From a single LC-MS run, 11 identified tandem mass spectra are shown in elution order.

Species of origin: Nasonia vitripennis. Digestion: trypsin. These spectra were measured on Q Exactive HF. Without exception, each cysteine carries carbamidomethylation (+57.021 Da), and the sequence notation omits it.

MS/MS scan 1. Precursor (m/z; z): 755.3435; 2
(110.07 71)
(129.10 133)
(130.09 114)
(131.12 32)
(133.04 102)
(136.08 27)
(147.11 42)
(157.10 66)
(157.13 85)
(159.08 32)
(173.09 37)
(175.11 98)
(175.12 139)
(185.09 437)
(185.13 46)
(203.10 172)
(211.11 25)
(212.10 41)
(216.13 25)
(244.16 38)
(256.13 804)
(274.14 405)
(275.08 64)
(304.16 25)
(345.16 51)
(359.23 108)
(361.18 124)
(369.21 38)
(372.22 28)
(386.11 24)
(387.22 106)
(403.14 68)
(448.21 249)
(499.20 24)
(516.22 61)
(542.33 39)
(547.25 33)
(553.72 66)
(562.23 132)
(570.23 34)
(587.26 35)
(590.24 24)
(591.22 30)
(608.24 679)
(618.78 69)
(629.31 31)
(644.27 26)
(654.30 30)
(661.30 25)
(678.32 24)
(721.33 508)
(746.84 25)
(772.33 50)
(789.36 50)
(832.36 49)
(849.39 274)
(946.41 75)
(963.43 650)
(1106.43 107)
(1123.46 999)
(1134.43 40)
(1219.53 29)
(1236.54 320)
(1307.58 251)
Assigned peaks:
304.16 y2 +ER
361.18 y3 +G
448.21 y4 +S
608.24 y5 +C
721.33 y6 +I
849.39 y7 +Q
963.43 y8 +N
1123.46 y9 +C
562.23 y9²⁺
1236.54 y10 +L
618.78 y10²⁺
1307.58 y11 +A
654.30 y11²⁺
203.10 b2 +TT
274.14 b3 +A
387.22 b4 +L
547.25 b5 +C
661.30 b6 +N
789.36 b7 +Q
590.24 y5-H2O
591.22 y5-NH3
832.36 y7-NH3
946.41 y8-NH3
1106.43 y9-NH3
553.72 y9-NH3²⁺
1219.53 y10-NH3
185.09 b2-H2O
256.13 b3-H2O
369.21 b4-H2O
644.27 b6-NH3
772.33 b7-NH3
175.11 a2
359.23 a4
157.13 int. AL-CO
173.09 int. TA
185.13 int. AL
275.08 int. CN
345.16 int. ALC
403.14 int. CNQ
516.22 int. LCNQ
133.04 immonium C(cam)
Putative peptide: TTALCNQICSGER - very high
Chemical formula: C58H100N20O23S2; Precursor mass error: +0.9 ppm; Bond coverage: 10 of 12; Protein: Kazal-like domain-containing protein (100118593, A0A7M7HE12)

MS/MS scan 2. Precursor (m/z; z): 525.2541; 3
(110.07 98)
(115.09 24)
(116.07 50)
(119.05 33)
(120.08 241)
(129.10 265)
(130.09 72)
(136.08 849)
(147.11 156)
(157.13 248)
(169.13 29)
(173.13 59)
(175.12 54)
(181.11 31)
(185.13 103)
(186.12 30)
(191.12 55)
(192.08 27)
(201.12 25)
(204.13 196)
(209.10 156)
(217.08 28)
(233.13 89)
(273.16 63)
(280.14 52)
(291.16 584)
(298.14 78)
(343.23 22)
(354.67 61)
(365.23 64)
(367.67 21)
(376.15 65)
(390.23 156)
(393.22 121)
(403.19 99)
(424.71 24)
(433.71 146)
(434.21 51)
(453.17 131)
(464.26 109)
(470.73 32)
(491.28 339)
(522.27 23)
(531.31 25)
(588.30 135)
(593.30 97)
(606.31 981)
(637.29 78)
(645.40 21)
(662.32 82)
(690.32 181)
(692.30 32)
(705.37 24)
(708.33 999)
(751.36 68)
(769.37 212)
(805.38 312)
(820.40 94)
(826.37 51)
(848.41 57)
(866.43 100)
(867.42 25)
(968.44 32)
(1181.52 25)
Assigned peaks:
147.11 y1 +K
204.13 y2 +G
291.16 y3 +S
390.23 y4 +V
491.28 y5 +T
606.31 y6 +D
769.37 y7 +Y
433.71 y8²⁺ +P
1181.52 y11 +AED
185.13 b2 +AL
393.22 b4 +AH
464.26 b5 +A
593.30 b6 +E
708.33 b7 +D
354.67 b7²⁺
805.38 b8 +P
403.19 b8²⁺
968.44 b9 +Y
129.10 y1-H2O
130.09 y1-NH3
186.12 y2-H2O
273.16 y3-H2O
588.30 y6-H2O
751.36 y7-H2O
848.41 y8-H2O
424.71 y8-H2O²⁺
690.32 b7-H2O
157.13 a2
365.23 a4
173.13 int. TV-CO
181.11 int. AH-CO
201.12 int. TV
209.10 int. AH
217.08 int. DT
280.14 int. AHA
376.15 int. DPY
453.17 int. HAED
110.07 immonium H
136.08 immonium Y
Putative peptide: ALAHAEDPYDTVSGK - very high
Chemical formula: C68H104N18O25; Precursor mass error: -1.0 ppm; Bond coverage: 12 of 14; Protein: Nucleoside phosphorylase domain-containing protein (100123316, A0A7M7IZJ1)

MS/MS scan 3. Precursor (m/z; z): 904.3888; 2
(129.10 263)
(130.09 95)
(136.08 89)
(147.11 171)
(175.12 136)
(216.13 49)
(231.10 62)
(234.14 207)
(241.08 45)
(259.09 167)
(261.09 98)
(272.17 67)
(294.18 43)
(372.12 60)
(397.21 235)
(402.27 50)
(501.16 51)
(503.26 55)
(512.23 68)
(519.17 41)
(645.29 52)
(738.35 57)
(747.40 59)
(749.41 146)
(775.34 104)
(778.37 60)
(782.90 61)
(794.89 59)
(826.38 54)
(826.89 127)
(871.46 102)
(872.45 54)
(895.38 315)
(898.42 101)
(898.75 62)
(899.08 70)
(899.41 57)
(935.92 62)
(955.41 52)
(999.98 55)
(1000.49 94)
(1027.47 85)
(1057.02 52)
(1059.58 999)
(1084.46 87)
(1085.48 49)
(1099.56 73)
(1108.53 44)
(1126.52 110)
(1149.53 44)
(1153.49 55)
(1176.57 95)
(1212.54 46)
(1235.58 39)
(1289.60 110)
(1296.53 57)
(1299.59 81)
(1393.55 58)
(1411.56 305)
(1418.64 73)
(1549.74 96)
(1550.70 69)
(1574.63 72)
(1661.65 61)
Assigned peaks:
147.11 y1 +K
234.14 y2 +S
397.21 y3 +Y
512.23 y4 +D
898.42 y7 +RTE
1027.47 y8 +E
1126.52 y9 +V
1289.60 y10 +Y
1418.64 y11 +E
775.34 y12²⁺ +M
259.09 b2 +EE
519.17 b4 +ME
1296.53 b10
1411.56 b11 +D
1574.63 b12 +Y
1661.65 b13 +S
129.10 y1-H2O
130.09 y1-NH3
216.13 y2-H2O
1108.53 y9-H2O
241.08 b2-H2O
372.12 b3-H2O
501.16 b4-H2O
1393.55 b11-H2O
231.10 a2
895.38 precursor-H2O²⁺
261.09 int. EM
136.08 immonium Y
Putative peptide: EEMEYVERTEDYSK - very high
Chemical formula: C76H114N18O31S; Precursor mass error: +0.7 ppm; Bond coverage: 10 of 13

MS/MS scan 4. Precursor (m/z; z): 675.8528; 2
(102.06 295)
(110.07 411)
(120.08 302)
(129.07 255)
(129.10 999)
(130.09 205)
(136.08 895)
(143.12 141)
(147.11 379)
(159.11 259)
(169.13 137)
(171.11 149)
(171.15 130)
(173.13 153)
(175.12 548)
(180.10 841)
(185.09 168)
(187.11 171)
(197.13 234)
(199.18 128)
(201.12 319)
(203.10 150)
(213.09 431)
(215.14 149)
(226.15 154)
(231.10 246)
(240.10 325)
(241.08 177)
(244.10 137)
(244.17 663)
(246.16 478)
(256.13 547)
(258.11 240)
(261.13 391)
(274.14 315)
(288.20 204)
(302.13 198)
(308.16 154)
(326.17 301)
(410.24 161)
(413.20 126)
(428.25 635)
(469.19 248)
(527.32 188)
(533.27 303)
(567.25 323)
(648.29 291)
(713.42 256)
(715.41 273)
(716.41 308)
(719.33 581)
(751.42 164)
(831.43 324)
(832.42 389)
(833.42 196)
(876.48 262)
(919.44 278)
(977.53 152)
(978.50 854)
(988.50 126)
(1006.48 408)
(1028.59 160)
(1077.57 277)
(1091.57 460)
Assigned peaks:
175.12 y1 +R
716.41 y6
831.43 y7 +D
978.50 y8 +F
1077.57 y9 +V
274.14 b3 +SSV
256.13 b3-H2O
120.08 immonium F
Putative peptide: SSVVFDQQVVSR - high
Chemical formula: C58H95N17O20; Precursor mass error: -2.1 ppm; Bond coverage: 5 of 11; Protein: Wiskott-Aldrich syndrome protein family member (100123693, A0A7M7H7X2)
Likely also present: IM(ox)NTYSVVPSPK/2 at m/z 676.35, with y1 147.11, y2 244.17, b2 261.13, y4 428.25, y5 527.32, y7 713.42, y8 876.48, y9 977.53, y10 1091.57

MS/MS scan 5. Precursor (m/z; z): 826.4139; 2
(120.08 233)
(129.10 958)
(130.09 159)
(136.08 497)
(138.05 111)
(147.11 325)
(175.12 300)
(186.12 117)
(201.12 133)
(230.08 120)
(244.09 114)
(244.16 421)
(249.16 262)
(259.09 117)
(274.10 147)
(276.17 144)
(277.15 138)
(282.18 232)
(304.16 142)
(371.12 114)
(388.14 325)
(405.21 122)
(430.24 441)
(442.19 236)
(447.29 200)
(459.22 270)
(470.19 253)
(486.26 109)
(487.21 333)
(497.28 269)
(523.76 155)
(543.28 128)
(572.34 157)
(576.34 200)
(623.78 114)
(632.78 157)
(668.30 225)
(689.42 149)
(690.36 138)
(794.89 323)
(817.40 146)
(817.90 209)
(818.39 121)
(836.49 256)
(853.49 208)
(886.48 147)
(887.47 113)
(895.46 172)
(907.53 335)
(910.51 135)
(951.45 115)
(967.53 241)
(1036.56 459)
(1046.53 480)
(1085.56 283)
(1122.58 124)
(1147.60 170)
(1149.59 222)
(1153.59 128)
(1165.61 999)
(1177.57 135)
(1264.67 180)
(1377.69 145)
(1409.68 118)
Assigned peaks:
147.11 y1 +K
447.29 y4 +TAK
576.34 y5 +E
689.42 y6 +L
836.49 y7 +F
907.53 y8 +A
1036.56 y9 +E
1165.61 y10 +E
1264.67 y11 +V
274.10 b3 +TGD
388.14 b4 +N
487.21 b5 +V
129.10 y1-H2O
130.09 y1-NH3
1147.60 y10-H2O
371.12 b4-NH3
470.19 b5-NH3
459.22 a5
817.40 precursor-H2O²⁺
817.90 precursor-NH3²⁺
120.08 immonium F
Putative peptide: TGDNVEEAFLETAKK - very high
Chemical formula: C71H114N18O27; Precursor mass error: +1.9 ppm; Bond coverage: 10 of 14; Protein: Ras-related protein Rab-14 (A0A7M7TBW2)

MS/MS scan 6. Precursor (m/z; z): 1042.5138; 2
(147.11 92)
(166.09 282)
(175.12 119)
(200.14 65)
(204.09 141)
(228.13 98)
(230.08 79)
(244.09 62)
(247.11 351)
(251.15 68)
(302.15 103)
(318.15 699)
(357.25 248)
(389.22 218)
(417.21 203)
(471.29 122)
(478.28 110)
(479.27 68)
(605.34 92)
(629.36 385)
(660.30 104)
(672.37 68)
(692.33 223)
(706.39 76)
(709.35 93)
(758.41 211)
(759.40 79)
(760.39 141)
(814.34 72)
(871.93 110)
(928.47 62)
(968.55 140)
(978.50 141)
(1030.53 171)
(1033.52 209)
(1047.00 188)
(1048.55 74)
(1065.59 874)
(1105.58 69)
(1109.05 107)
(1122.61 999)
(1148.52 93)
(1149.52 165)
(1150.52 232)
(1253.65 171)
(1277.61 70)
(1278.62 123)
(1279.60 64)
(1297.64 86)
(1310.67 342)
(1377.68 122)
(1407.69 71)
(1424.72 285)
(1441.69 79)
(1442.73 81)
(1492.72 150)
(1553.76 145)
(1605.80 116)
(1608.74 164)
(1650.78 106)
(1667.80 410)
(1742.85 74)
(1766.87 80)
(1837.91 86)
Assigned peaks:
147.11 y1 +K
357.25 y3 +PI
471.29 y4 +N
629.36 y6 +GT
758.41 y7 +E
968.55 y9 +PL
1065.59 y10 +P
1122.61 y11 +G
1253.65 y12 +M
1310.67 y13 +G
1424.72 y14 +N
1553.76 y15 +E
1667.80 y16 +N
1766.87 y17 +V
1837.91 y18 +A
247.11 b2 +VM(ox)
318.15 b3 +A
417.21 b4 +V
660.30 b6 +NE
1105.58 y11-NH3
1407.69 y14-NH3
1650.78 y16-NH3
814.34 b8-NH3
389.22 a4
244.09 int. NE
Putative peptide: VM(ox)AVNENGMGPPLEGTNPIK - very high
Chemical formula: C88H146N24O30S2; Precursor mass error: +2.5 ppm; Bond coverage: 15 of 19

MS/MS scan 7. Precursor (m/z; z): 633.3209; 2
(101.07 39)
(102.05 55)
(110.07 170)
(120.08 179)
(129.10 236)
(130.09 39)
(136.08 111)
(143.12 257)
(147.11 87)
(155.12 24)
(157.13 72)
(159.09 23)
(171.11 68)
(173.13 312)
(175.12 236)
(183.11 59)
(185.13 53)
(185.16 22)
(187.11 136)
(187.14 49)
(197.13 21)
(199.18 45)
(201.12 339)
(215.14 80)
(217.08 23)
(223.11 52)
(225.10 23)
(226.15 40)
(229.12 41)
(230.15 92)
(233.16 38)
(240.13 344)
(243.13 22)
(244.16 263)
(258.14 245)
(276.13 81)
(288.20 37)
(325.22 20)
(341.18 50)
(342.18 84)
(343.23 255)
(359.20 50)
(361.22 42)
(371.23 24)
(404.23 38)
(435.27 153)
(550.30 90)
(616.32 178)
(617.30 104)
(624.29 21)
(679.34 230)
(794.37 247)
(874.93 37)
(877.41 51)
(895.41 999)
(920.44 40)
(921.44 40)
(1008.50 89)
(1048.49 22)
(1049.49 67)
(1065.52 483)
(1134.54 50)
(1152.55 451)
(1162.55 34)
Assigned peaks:
175.12 y1 +R
288.20 y2 +I
435.27 y3 +F
550.30 y4 +D
679.34 y5 +E
794.37 y6 +D
895.41 y7 +T
1008.50 y8 +I
1065.52 y9 +G
1152.55 y10 +S
201.12 b2 +IS
258.14 b3 +G
371.23 b4 +I
877.41 y7-H2O
1048.49 y9-NH3
1134.54 y10-H2O
183.11 b2-H2O
240.13 b3-H2O
173.13 a2
230.15 a3
343.23 a4
143.12 int. GI-CO
171.11 int. GI
187.14 int. IT-CO
197.13 int. IT-H2O
215.14 int. IT
217.08 int. TD
102.05 immonium E
120.08 immonium F
Putative peptide: ISGITDEDFIR - very high
Chemical formula: C55H88N14O20; Precursor mass error: -2.1 ppm; Bond coverage: 10 of 10

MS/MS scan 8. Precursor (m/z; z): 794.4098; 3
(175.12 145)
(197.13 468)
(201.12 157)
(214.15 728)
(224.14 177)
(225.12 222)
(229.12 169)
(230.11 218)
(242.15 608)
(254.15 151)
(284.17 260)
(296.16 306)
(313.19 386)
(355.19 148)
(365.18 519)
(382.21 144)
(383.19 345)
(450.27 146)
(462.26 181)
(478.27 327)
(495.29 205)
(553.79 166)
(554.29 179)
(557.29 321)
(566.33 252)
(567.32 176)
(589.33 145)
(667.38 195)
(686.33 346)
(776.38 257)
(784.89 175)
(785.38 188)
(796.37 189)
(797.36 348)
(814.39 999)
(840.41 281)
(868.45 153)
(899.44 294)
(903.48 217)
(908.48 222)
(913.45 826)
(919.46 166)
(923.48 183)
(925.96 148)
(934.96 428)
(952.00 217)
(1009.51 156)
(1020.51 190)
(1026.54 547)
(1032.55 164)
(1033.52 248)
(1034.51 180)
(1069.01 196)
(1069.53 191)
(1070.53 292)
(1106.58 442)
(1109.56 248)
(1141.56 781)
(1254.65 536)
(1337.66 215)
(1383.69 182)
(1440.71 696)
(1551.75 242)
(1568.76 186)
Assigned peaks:
284.17 y2 +HK
557.29 y4 +CL
686.33 y5 +E
814.39 y6 +Q
913.45 y7 +V
1026.54 y8 +L
1141.56 y9 +D
1254.65 y10 +L
1383.69 y11 +E
1440.71 y12 +G
1568.76 y13 +Q
784.89 y13²⁺
899.44 y15²⁺ +TQ
934.96 y16²⁺ +A
1070.53 y19²⁺ +ASL
242.15 b2 +QL
313.19 b3 +A
796.37 y6-H2O
797.36 y6-NH3
1009.51 y8-NH3
1551.75 y13-NH3
776.38 y13-NH3²⁺
840.41 y14-NH3²⁺
925.96 y16-H2O²⁺
224.14 b2-H2O
225.12 b2-NH3
296.16 b3-NH3
382.21 b4-H2O
383.19 b4-NH3
495.29 b5-H2O
566.33 b6-H2O
567.32 b6-NH3
667.38 b7-H2O
923.48 b9-H2O
1337.66 b13-H2O
214.15 a2
201.12 int. SL
229.12 int. LD
230.11 int. TQ
785.38 y13²⁺ iso1
Putative peptide: QLASLATQQGELDLVQECLHK - very high
Chemical formula: C101H169N29O35S; Precursor mass error: +0.8 ppm; Bond coverage: 15 of 20

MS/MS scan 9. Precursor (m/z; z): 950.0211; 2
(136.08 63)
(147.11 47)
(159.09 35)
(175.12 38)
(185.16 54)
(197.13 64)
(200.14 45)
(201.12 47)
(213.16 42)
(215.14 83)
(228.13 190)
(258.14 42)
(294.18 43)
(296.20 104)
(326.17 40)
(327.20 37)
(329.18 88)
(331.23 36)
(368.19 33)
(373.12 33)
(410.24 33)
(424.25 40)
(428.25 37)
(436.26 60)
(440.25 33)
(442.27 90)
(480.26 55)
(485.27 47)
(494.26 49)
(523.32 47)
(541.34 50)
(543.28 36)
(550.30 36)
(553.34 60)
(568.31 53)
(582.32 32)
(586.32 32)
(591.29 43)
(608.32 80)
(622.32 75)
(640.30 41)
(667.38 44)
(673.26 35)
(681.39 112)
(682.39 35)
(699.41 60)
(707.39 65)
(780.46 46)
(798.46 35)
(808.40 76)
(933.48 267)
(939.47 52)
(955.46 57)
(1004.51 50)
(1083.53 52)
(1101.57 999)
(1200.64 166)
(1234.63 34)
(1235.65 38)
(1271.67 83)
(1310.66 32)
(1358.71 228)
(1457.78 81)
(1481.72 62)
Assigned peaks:
147.11 y1 +K
294.18 y2 +F
480.26 y3 +W
608.32 y4 +Q
707.39 y5 +V
933.48 y7 +PE
1004.51 y8 +A
1101.57 y9 +P
1200.64 y10 +V
1271.67 y11 +A
1358.71 y12 +S
1457.78 y13 +V
215.14 b2 +LT
442.27 b4 +VQ
541.34 b5 +V
699.41 b7 +SA
798.46 b8 +V
591.29 y4-NH3
197.13 b2-H2O
296.20 b3-H2O
424.25 b4-H2O
523.32 b5-H2O
681.39 b7-H2O
682.39 b7-NH3
780.46 b8-H2O
200.14 int. VQ-CO
201.12 int. TV
228.13 int. VQ
258.14 int. VSA
326.17 int. PEV
327.20 int. VQV
329.18 int. TVQ
428.25 int. TVQV
494.26 int. PAPEV
622.32 int. PAPEVQ
159.09 immonium W
Putative peptide: LTVQVSAVPAPEVQWFK - very high
Chemical formula: C90H139N21O24; Precursor mass error: -1.3 ppm; Bond coverage: 13 of 16

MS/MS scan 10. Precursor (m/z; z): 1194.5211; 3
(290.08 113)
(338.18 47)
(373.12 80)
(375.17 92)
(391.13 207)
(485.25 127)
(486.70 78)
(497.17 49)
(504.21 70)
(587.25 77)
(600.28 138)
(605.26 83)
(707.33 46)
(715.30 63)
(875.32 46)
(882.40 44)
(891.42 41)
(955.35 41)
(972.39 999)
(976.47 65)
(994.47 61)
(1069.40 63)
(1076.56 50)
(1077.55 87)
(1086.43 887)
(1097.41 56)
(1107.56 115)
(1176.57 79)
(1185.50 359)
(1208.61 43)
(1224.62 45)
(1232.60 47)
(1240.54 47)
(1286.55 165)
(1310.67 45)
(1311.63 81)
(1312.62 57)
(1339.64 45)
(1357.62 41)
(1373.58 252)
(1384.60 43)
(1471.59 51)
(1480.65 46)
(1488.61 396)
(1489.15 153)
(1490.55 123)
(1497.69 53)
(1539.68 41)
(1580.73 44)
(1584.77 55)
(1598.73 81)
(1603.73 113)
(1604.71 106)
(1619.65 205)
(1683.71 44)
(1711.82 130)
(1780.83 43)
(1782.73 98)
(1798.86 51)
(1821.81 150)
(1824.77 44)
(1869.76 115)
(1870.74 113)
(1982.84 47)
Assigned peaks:
338.18 y2 +YR
485.25 y3 +F
600.28 y4 +D
715.30 y5 +D
875.32 y6 +C
972.39 y7 +P
486.70 y7²⁺
1086.43 y8 +N
1185.50 y9 +V
1286.55 y10 +T
1373.58 y11 +S
1488.61 y12 +D
1619.65 y13 +M
1782.73 y14 +Y
1869.76 y15 +S
1982.84 y16 +L
1683.71 y29²⁺
375.17 b3 +TIC
504.21 b4 +E
605.26 b5 +T
1240.54 b11
1598.73 b15
1711.82 b16 +L
1798.86 b17 +S
955.35 y7-NH3
1069.40 y8-NH3
1471.59 y12-NH3
587.25 b5-H2O
1580.73 b15-H2O
1780.83 b17-H2O
290.08 int. CE
373.12 int. PCD
391.13 int. CET
497.17 int. SYMD
Putative peptide: TICETPGCIHAASSILSYMDSTVNPCDDFYR at M+1 - high
Chemical formula: C151H230N40O53S4; Bond coverage: 20 of 30

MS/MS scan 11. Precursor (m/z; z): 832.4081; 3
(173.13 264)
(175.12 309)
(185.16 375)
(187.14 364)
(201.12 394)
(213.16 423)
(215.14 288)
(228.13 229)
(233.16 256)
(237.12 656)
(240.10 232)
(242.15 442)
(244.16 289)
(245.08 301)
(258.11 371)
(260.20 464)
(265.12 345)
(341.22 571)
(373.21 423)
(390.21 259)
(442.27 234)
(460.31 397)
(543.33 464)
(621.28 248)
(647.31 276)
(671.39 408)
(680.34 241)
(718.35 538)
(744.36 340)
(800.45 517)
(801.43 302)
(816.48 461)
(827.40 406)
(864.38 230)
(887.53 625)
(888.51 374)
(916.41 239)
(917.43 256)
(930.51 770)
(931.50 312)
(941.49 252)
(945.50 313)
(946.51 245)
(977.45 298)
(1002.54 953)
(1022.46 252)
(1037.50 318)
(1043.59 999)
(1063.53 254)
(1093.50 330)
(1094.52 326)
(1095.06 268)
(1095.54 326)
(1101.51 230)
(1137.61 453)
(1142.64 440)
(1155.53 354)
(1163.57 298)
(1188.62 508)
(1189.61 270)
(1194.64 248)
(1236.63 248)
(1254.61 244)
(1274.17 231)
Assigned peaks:
260.20 y2 +LK
460.31 y4 +TV
816.48 y7 +DQL
887.53 y8 +A
1002.54 y9 +D
1188.62 y10 +W
213.16 b2 +VL
341.22 b3 +Q
1063.53 b9
185.16 a2
Putative peptide: VLQLTTYDEDEWDADQLTVLK - high
Chemical formula: C111H171N25O40; Precursor mass error: -3.6 ppm; Bond coverage: 9 of 20